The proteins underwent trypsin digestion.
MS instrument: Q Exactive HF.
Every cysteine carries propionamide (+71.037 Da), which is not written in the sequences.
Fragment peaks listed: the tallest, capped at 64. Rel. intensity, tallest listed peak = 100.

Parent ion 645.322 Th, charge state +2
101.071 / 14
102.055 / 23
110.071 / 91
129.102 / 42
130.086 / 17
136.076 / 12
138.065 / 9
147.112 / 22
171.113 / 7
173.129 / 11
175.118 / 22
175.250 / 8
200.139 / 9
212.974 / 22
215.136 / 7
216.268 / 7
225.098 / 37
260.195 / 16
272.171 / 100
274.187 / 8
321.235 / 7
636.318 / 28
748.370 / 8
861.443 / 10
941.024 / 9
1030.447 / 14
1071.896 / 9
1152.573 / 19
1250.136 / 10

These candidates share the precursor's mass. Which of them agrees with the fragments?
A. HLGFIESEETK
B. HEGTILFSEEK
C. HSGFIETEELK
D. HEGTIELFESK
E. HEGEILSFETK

C - HSGFIETEELK.

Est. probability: 99%
Annotation:
mz,ion
110.071,Imm-H
129.102,y1-18
225.098,b2
636.318,prec-18(2+)
102.055,Imm-E
147.112,y1
1152.573,y10
130.086,y1-17
260.195,y2
1030.447,b9
748.370,y6